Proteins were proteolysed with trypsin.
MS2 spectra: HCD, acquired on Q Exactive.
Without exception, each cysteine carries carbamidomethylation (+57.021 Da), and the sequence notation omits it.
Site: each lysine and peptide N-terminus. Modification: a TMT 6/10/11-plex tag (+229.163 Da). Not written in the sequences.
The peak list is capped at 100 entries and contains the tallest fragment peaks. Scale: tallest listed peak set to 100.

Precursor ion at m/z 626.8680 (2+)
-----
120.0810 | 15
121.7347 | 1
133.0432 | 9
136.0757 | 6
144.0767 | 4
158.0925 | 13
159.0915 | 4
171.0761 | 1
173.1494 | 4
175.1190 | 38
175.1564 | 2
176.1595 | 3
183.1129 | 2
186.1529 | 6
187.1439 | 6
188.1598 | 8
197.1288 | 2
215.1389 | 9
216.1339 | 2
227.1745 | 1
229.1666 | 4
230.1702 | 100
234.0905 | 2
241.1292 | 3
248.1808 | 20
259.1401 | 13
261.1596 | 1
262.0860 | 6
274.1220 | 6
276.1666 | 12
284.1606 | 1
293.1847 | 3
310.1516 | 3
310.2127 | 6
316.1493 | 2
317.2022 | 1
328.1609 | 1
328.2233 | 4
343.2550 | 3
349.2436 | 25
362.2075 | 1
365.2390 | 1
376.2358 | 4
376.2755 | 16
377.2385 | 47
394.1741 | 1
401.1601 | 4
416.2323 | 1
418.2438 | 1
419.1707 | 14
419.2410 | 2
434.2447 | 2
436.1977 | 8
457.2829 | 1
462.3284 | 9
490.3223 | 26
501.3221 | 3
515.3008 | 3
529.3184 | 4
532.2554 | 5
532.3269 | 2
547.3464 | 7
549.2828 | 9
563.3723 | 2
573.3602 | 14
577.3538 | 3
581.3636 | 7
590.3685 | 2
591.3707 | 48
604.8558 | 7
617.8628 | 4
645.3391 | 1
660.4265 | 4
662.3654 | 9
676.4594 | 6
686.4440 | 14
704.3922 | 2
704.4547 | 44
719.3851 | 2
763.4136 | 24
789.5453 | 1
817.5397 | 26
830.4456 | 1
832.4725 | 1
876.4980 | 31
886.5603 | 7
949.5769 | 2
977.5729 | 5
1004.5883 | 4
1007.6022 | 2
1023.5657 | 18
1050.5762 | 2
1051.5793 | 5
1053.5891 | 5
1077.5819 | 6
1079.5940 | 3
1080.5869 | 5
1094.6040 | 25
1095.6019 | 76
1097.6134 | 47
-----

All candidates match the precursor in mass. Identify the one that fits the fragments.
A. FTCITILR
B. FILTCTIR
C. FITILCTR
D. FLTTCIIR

Answer: C
Ion matches (b and y): 3 for A, 7 for B, 13 for C and 7 for D.

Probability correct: 0.99
Identified fragments:
y1 +R: 175.1190
y2 +T: 276.1666
y3 +C: 436.1977
y4 +L: 549.2828
y5 +I: 662.3654
y6 +T: 763.4136
y7 +I: 876.4980
b1 +F: 377.2385
b2 +I: 490.3223
b3 +T: 591.3707
b4 +I: 704.4547
b5 +L: 817.5397
b6 +C: 977.5729
y1-NH3: 158.0925
y2-NH3: 259.1401
y3-NH3: 419.1707
y4-NH3: 532.2554
y5-NH3: 645.3391
b3-H2O: 573.3602
b4-H2O: 686.4440
a1: 349.2436
a2: 462.3284
a3: 563.3723
a4: 676.4594
a5: 789.5453
a6: 949.5769
p-H2O 2+: 617.8628
int(IT-CO): 187.1439
int(IT-H2O): 197.1288
int(IT): 215.1389
int(IL): 227.1745
int(CT-CO): 234.0905
int(CT): 262.0860
int(LC): 274.1220
int(ITI-H2O): 310.2127
int(ITI): 328.2233
imm. F: 120.0810
imm. C(cam): 133.0432
cleaved tag: 230.1702